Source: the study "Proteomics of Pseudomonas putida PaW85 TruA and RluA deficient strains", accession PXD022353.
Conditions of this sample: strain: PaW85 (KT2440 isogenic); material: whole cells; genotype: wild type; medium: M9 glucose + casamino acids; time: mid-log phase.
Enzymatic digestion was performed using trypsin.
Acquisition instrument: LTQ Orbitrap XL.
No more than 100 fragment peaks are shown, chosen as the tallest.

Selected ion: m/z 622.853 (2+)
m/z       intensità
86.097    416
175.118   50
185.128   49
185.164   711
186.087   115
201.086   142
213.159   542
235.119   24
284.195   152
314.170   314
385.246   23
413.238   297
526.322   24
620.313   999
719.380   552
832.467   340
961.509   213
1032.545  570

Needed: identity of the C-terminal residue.
Arginine (R)

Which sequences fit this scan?
VLAEIVPYNAR (0.99)

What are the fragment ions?
y1 175.118, y5 620.313, y6 719.380, y7 832.467, y8 961.509, y9 1032.545, b2 213.159, b3 284.195, b4 413.238, b5 526.322, a2 185.164, a4 385.246, internal-LA 185.128, internal-NA 186.087, internal-AE 201.086, internal-LAE 314.170, L/I immonium 86.097

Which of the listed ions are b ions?
b2, b3, b4 and b5.

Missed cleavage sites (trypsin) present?
It has none.

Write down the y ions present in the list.
y1, y5, y6, y7, y8 and y9.

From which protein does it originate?
CheV-like chemotaxis protein (PP_2128, Q88L09), residues 152 to 162.